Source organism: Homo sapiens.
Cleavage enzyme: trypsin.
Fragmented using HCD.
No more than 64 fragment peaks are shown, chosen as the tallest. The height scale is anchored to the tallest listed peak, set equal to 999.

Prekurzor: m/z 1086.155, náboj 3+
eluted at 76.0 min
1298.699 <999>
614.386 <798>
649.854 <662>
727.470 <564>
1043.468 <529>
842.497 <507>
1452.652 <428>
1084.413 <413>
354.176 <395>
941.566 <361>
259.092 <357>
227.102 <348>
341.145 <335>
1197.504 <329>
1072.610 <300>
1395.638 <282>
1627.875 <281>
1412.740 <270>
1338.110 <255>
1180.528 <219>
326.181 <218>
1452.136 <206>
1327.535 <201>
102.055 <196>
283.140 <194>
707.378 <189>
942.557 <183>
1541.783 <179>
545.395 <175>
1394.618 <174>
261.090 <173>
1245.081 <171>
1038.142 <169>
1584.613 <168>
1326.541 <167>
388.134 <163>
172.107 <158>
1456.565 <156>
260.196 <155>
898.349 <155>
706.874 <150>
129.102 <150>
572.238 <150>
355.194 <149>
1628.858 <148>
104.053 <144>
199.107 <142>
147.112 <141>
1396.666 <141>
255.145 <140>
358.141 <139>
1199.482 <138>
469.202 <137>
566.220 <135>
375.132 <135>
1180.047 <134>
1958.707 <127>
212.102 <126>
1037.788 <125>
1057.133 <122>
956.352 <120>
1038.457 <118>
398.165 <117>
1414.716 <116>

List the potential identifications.
- AGPGADNGEEGEIEEEMENPEMVDLPEKLK (prob. 99%)

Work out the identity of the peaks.
102.055: E immonium
104.053: M immonium
129.102: y1-H2O
147.112: y1
199.107: internal PE-CO
212.102: internal NP
227.102: internal PE
255.145: a4
259.092: internal EE
260.196: y2
261.090: internal EM
283.140: b4
326.181: a5
341.145: internal ENP
354.176: b5
355.194: internal PEK
358.141: internal PEM
375.132: internal MEN
388.134: internal EEE
469.202: b6
566.220: b7-NH3
572.238: internal PEMVD
614.386: y5
649.854: y11++
706.874: y12++
707.378: y12++ iso1
727.470: y6
842.497: y7
898.349: b10
941.566: y8
1043.468: y28+++
1072.610: y9
1084.413: b12
1180.047: y20++
1197.504: b13
1298.699: y11
1326.541: b14
1327.535: b14 iso1
1394.618: y24++
1412.740: y12
1452.136: y25++
1541.783: y13
1584.613: b16